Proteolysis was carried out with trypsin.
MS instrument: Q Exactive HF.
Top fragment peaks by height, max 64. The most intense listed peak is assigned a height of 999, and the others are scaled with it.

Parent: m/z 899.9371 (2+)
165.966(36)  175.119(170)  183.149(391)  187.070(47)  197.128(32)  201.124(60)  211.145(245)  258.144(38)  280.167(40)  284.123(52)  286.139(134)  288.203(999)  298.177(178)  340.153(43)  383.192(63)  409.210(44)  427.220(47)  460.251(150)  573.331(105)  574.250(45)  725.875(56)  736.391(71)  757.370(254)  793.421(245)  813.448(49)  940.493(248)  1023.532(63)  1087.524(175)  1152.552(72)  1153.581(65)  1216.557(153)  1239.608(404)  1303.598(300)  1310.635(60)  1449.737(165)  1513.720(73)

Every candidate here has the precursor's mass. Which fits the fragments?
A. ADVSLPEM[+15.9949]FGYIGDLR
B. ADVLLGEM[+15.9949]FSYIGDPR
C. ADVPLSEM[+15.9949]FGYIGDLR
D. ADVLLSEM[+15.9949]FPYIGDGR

Candidate C: ADVPLSEM[+15.9949]FGYIGDLR.

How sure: 99%
Annotated peaks: y1 175.119, int(PL-CO) 183.149, b2 187.070, int(VP) 197.128, int(LS) 201.124, int(PL) 211.145, a3 258.144, int(PLS-H2O) 280.167, b3 286.139, y2 288.203, int(PLS) 298.177, b4 383.192, int(PLSE) 427.220, y4 460.251, y5 573.331, int(PLSEM[+15.9949]) 574.250, y6 736.391, y13^2 757.370, y7 793.421, y8 940.493, y9 1087.524, y10 1216.557, y11 1303.598, y13-CH4SO 1449.737, y13 1513.720